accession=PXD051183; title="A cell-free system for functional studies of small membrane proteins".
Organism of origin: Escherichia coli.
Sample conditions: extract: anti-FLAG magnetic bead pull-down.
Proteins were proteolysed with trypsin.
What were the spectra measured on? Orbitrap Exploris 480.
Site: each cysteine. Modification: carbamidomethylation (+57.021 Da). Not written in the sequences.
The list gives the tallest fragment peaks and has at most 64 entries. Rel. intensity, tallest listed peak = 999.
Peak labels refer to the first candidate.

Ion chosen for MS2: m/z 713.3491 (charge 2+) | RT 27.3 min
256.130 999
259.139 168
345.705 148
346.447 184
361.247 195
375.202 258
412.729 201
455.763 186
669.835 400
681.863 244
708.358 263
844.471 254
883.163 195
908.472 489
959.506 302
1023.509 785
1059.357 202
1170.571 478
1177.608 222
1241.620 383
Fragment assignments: 361.247 -> y3 +TLK, 708.358 -> y6 +M(+15.99)AE, 908.472 -> y8 +SI, 1023.509 -> y9 +D, 1170.571 -> y10 +F, 1241.620 -> y11 +A, 669.835 -> y12^2 +P, 256.130 -> b3 +SPA, 959.506 -> y9-CH4SO, 1177.608 -> y11-CH4SO
Candidate sequences:
* SPAFDSIM(+15.99)AETLK | 0.99
Modified residues: oxidation on M8
Elemental formula: C62H100N14O22S
Cleavages seen: 7 of 12
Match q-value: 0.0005
Source protein: Periplasmic oligopeptide-binding protein OppA (oppA, P23843)
Organism: Escherichia coli
Precursor neutral mass: 1424.684 Da
Order taken from the database: S6-I7, M8-E10, T11-K13